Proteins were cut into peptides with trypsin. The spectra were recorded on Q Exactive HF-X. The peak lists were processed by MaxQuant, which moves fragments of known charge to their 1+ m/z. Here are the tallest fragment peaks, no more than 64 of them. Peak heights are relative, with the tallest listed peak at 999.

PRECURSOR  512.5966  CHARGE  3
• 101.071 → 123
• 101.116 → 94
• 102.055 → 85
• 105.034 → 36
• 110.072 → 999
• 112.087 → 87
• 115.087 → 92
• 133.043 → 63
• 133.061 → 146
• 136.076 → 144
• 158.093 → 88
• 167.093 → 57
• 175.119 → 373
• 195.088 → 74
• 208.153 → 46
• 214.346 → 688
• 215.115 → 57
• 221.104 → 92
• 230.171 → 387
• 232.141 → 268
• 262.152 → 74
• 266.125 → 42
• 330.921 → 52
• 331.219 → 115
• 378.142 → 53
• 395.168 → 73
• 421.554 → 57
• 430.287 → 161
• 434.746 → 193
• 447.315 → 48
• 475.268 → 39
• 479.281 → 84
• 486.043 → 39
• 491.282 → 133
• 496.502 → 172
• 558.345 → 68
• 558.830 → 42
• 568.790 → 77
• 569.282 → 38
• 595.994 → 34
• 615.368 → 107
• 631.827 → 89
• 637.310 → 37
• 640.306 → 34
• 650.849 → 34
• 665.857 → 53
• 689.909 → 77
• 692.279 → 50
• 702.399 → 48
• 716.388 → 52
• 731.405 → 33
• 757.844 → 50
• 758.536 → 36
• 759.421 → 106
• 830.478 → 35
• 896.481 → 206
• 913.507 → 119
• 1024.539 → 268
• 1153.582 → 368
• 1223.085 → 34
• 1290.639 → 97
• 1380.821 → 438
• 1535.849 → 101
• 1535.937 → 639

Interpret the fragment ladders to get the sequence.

Precursor at m/z 512.5966 and 3+, hence neutral mass 1534.768 Da.

b ions, from the N-terminus, starting at a proton (1.007):
b1 331.219: +330.212 = T with the terminal +229.16
b2 430.287: +99.068 = V
b3 558.345: +128.058 = Q
b4 615.368: +57.023 = G
b5 702.399: +87.031 = S
b6 759.421: +57.022 = G
b7 896.481: +137.060 = H
b8 1024.539: +128.058 = Q
b9 1153.582: +129.043 = E
b10 1290.639: +137.057 = H
Step from the last b ion to MH+ less water: 227.13 = a gap, perhaps A + R, or L/I + N, or Q + V

Sequence with mass gaps: (+229.16)-TVQGSGHQEH<gap 227.13>.

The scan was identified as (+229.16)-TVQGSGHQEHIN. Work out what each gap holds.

IN accounts for the 227.13 gap (calc. 227.127).
Whole peptide: calculated 1534.769 Da, measured 1534.768.

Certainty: secure
Annotation: 101.071 = Q immonium | 102.055 = E immonium | 110.072 = H immonium | 133.061 = y1 | 230.171 = cleaved tag | 331.219 = b1 | 395.168 = int(HQE) | 430.287 = b2 | 558.345 = b3 | 615.368 = b4 | 637.310 = b10-NH3^2+ | 640.306 = y5 | 702.399 = b5 | 759.421 = b6 | 896.481 = b7 | 1024.539 = b8 | 1153.582 = b9 | 1290.639 = b10